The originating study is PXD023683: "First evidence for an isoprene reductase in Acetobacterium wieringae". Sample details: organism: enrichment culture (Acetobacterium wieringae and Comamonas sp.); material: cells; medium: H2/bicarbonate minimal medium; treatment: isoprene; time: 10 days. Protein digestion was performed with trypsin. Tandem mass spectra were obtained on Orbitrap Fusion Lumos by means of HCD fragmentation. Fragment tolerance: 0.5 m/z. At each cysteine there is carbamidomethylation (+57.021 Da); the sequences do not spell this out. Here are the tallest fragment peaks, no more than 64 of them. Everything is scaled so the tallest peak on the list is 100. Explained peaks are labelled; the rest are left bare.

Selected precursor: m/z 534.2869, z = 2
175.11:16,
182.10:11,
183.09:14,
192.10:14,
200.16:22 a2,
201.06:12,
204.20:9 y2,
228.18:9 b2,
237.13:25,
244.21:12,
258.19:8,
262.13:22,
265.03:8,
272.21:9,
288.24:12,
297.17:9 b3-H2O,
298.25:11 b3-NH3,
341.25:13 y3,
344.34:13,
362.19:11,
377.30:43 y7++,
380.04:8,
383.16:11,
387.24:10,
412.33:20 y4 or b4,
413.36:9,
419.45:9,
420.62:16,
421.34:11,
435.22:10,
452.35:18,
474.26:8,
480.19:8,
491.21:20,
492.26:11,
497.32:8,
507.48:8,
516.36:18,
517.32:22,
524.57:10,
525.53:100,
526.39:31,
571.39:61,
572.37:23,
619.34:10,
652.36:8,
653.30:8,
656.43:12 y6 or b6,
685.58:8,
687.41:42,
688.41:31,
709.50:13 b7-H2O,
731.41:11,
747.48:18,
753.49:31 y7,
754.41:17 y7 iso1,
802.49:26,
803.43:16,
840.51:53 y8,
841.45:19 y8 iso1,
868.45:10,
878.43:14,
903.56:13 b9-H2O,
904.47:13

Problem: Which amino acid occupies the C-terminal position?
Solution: Lysine, symbol K.

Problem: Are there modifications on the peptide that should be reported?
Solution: Negative.

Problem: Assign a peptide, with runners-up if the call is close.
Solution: QVSPMIAHGK
Probability: 0.99
Other candidates: n/a